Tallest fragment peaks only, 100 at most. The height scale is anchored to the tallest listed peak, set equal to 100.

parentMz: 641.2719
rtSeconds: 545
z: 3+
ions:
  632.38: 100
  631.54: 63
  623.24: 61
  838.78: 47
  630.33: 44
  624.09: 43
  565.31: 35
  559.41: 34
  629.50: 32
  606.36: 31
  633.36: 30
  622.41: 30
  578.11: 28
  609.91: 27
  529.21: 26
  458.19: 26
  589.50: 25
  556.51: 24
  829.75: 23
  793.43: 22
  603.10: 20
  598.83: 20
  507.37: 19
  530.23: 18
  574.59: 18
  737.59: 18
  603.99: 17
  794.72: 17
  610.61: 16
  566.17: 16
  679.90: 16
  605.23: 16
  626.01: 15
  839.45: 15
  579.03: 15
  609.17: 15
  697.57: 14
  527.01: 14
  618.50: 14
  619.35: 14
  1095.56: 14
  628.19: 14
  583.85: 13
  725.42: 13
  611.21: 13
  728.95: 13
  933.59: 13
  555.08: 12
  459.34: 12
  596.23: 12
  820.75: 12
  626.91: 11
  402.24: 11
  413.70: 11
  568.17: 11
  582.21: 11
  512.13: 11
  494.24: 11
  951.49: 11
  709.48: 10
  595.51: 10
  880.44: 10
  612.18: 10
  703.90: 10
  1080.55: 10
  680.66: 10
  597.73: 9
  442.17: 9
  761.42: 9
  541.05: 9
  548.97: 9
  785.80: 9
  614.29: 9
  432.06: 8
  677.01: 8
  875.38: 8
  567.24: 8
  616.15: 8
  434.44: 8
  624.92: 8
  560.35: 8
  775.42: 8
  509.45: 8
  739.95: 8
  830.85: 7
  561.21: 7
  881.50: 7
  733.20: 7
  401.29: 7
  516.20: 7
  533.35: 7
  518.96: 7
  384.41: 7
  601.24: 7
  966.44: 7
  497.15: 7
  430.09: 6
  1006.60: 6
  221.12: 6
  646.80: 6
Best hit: DMSDNHKGEDYTAGPER, 99%
Modifications: none
Precursor mass error: +1.6 ppm
Matched intensity: 18%
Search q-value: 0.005
Species: Leishmania infantum
Observed mass: 1920.794 Da
Order taken from the database: D1-M2, S3-D4, N5-D10, P15-R17
Annotation: 401.29 -> y(3), 458.19 -> y(4), 529.21 -> y(5), 559.41 -> y(15)+++, 565.31 -> b(10)++, 630.33 -> y(6), 646.80 -> b(11)++, 697.57 -> b(12)++, 737.59 -> y(13)++, 761.42 -> b(14)++, 775.42 -> y(7)-H2O, 793.43 -> y(7), 838.78 -> y(15)++

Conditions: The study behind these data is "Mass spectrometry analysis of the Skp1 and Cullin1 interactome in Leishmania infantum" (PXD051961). The specimen is from Leishmania infantum. Sample details: material: promastigote cells; genotype: parental Cas9 T7 (untagged control); treatment: anti-myc pull-down, no bait (control); extract: anti-myc immunoprecipitate, on-bead tryptic digest. Protein digestion was performed with trypsin. MS2 spectra: CID, acquired on LTQ Orbitrap Velos. MS2 resolution: low (0.5 m/z tolerance).